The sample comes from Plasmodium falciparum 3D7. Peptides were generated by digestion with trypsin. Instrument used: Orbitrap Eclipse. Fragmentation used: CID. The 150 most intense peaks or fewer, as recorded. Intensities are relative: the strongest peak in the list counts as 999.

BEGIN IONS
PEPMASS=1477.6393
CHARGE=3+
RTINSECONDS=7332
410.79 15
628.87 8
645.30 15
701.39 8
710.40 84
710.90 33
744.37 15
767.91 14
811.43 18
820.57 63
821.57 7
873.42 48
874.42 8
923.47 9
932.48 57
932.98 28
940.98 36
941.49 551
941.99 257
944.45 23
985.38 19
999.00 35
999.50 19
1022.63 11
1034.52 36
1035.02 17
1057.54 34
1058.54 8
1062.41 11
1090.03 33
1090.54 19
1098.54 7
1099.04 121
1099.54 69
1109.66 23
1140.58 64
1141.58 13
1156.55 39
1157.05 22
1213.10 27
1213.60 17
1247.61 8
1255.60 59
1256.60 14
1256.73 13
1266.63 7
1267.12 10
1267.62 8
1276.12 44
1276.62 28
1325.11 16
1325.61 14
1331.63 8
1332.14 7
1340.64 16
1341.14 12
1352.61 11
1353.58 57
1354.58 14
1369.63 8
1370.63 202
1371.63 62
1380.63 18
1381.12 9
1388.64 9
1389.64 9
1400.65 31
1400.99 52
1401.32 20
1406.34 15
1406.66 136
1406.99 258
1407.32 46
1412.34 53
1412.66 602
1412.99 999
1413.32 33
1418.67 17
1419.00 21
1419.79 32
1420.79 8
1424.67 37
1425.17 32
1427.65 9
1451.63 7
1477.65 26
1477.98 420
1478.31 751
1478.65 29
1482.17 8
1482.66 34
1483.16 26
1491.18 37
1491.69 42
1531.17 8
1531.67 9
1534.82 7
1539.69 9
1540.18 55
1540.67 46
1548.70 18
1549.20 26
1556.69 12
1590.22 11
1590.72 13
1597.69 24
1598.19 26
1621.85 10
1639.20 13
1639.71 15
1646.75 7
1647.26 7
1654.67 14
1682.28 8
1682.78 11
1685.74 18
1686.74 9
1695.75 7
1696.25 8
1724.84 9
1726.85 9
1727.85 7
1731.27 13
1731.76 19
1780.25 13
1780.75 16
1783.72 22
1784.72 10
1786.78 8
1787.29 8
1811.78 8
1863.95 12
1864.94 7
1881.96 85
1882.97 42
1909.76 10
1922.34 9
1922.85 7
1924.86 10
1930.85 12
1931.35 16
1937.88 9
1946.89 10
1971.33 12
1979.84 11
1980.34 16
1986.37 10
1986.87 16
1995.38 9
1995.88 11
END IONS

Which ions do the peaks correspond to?
941.49: y(12)^2+ | 941.99: y(12)^2+ isotope | 1370.63: b(11)-H3PO4 | 1099.04: y(15)^2+ | 1881.96: y(12) | 710.40: y(8)^2+ | 1099.54: y(15)^2+ isotope | 1140.58: b(9)-H3PO4 | 820.57: y(3) | 1371.63: b(11)-H3PO4 isotope | 1255.60: b(10)-H3PO4 | 932.48: y(12)-H2O^2+ | 1353.58: b(10) | 873.42: b(6) | 1882.97: y(12) isotope | 1034.52: y(14)^2+ | 999.00: y(13)^2+ | 1057.54: b(8) | 710.90: y(8)^2+ isotope | 1090.03: y(15)-H2O^2+ | 1419.79: y(8) | 932.98: y(12)-H2O^2+ isotope | 1477.65: prec^3+ | 944.45: b(7) | 1109.66: y(6) | 1783.72: b(14) | 1090.54: y(15)-H2O^2+ isotope | 999.50: y(13)^2+ isotope | 811.43: y(10)^2+ | 1380.63: y(20)-NH3^2+ | 1685.74: b(14)-H3PO4 | 1035.02: y(14)^2+ isotope | 410.79: y(3)^2+ | 744.37: b(5) | 645.30: b(4) | 1354.58: b(10) isotope | 767.91: y(9)^2+ | 1256.60: b(10)-H3PO4 isotope | 1654.67: b(13) | 1256.73: y(7) | 1141.58: b(9)-H3PO4 isotope | 1556.69: b(13)-H3PO4 | 1863.95: y(12)-H2O | 1022.63: y(5) | 1621.85: y(10) | 1784.72: b(14) isotope | 1909.76: b(16)-H3PO4 | 1539.69: y(23)^2+ | 1686.74: b(14)-H3PO4 isotope | 1531.67: y(23)-NH3^2+ isotope | 1381.12: y(20)-NH3^2+ isotope | 1058.54: b(8) isotope | 1531.17: y(23)-NH3^2+ | 1420.79: y(8) isotope | 628.87: y(7)^2+ | 701.39: y(8)-H2O^2+ | 874.42: b(6) isotope | 1482.17: y(22)^2+ | 821.57: y(3) isotope | 1534.82: y(9)

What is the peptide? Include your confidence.
(tmt)-DEGNVEALT(ph)DDGEEGS(ph)INEADPYSDYFSSDSK(tmt)K(tmt)
Posterior probability: 99%